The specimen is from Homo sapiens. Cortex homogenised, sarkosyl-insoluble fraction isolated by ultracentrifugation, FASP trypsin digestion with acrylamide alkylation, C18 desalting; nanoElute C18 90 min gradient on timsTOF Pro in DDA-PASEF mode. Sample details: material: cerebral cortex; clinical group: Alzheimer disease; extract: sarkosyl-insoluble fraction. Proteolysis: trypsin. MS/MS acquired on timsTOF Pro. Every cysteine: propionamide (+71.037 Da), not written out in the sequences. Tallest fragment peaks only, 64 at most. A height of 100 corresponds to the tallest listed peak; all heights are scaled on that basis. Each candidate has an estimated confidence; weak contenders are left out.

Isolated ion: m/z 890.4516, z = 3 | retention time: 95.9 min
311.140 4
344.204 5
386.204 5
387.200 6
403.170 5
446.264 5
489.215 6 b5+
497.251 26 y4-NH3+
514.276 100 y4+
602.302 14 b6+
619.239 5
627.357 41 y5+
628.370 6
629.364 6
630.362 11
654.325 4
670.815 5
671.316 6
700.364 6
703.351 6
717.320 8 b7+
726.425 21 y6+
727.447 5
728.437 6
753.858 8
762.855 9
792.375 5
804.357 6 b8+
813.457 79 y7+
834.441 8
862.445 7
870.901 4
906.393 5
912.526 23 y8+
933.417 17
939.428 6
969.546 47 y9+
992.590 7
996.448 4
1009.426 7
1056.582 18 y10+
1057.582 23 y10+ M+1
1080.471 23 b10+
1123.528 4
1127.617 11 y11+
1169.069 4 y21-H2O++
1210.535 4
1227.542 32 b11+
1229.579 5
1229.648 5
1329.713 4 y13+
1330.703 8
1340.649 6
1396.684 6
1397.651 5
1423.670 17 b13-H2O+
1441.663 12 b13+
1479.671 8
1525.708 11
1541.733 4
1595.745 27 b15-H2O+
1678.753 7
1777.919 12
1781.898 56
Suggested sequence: ASGVCIDSEFFLTTASGVSVLPQNR, high
Modified residues: only the fixed ones; Monoisotopic mass: 2668.3167 Da; Precursor mass error: +6.1 ppm; Explained intensity: 63%; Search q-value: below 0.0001; Protein match: Secernin-1 (SCRN1, Q12765); Position in protein: 262-286; Species: Homo sapiens; Measured neutral mass: 2668.333 Da; Stretches of unproven order: A1-C5, E9-F10, P22-R25